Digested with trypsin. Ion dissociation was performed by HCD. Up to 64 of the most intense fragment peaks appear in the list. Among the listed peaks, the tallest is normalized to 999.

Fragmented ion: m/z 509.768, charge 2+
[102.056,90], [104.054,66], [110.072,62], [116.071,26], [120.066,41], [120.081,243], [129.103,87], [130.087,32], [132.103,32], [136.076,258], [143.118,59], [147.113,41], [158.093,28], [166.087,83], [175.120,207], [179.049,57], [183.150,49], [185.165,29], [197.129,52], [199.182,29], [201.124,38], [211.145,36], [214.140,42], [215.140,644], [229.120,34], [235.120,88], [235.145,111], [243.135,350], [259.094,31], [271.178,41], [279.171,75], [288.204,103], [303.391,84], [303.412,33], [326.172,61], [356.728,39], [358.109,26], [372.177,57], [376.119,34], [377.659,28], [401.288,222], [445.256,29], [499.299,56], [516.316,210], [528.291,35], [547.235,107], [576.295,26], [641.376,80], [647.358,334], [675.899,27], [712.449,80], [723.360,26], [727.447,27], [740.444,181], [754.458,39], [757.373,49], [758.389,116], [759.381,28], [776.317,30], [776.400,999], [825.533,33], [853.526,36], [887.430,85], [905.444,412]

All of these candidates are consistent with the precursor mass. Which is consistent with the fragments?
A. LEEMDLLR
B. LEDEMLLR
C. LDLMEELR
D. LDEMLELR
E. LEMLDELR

(A)
Matched fragment ions of the b and y series: 9 for A, 6 for B, 4 for C, 4 for D and 5 for E.

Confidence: 0.99
Marked peaks: 102.056 imm. E | 104.054 imm. M | 158.093 y1-NH3+ | 175.120 y1+ | 201.124 int(DL-CO) | 215.140 a2+ | 229.120 int(DL) | 243.135 b2+ | 259.094 int(EE) | 271.178 y2-NH3+ | 288.204 y2+ | 358.109 int(EMD-H2O) | 372.177 b3+ | 376.119 int(EMD) | 401.288 y3+ | 516.316 y4+ | 647.358 y5+ | 758.389 y6-H2O+ | 759.381 y6-NH3+ | 776.400 y6+ | 887.430 y7-H2O+ | 905.444 y7+